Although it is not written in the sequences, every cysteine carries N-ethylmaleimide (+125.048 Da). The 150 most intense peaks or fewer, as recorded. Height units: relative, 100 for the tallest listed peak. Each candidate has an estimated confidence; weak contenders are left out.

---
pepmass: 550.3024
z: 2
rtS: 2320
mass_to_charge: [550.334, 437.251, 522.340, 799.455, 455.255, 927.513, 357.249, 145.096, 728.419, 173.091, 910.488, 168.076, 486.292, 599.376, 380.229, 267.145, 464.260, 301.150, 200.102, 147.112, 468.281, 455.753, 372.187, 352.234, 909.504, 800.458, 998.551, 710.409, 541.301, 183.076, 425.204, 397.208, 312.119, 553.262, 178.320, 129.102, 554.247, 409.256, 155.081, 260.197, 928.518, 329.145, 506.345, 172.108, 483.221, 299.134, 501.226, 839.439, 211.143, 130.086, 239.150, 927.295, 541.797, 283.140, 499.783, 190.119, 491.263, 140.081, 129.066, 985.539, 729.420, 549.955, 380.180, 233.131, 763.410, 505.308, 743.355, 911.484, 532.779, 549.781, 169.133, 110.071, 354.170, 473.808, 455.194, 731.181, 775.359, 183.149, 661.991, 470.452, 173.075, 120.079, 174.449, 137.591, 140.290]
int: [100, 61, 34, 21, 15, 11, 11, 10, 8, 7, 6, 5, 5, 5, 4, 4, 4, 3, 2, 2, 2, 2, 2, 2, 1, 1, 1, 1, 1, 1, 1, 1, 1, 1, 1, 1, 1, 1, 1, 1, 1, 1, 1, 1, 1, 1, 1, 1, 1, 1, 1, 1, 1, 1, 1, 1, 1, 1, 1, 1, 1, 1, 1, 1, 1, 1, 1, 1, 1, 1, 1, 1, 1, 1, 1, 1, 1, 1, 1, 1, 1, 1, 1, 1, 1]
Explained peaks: y1+ +K (147.112), y2+ +L (260.197), y3+ +P (357.249), y4+ +E (486.292), y5+ +I (599.376), y6+ +E (728.419), y7+ +A (799.455), y8+ +Q (927.513), y8++ (464.260), y9+ +A (998.551), y9++ (499.783), b2+ +TA (173.091), b3+ +Q (301.150), b4+ +A (372.187), b5+ +E (501.226), b7+ +IE (743.355), y1-H2O+ (129.102), y1-NH3+ (130.086), y4-H2O+ (468.281), y6-H2O+ (710.409), y8-H2O+ (909.504), y8-NH3+ (910.488), y8-H2O++ (455.255), y9-NH3++ (491.263), b2-H2O+ (155.081), b3-H2O+ (283.140), b5-H2O+ (483.221), a2+ (145.096), p-H2O++ (541.301), internal-AQ-CO (172.108), internal-PL-CO (183.149), internal-AQ (200.102), internal-PL (211.143), internal-QAE (329.145), y8-H2O++ isotope (455.753), y6+ isotope (729.420), y7+ isotope (800.458), y8-NH3+ isotope (911.484), y8+ isotope (928.518)
Possible identities:
1. TAQAEIEPLK, 99%
Modified residues: none | Elemental formula: C48H82N12O17 | Error: -1.7 ppm | Explained intensity: 36% | Cleavages seen: 9 of 9 | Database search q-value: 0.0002 | Observed mass: 1098.590 Da | Order taken from the database: none

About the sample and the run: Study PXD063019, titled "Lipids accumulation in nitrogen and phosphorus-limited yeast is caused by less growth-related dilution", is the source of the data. Species listed for the study: Yarrowia lipolytica and Rhodotorula toruloides. Recorded for this sample: strain: IFO0880; material: cells; method: label-free data-dependent acquisition, Orbitrap Fusion Lumos. The protein sample was treated with trypsin for digestion. How were the ions fragmented? By HCD.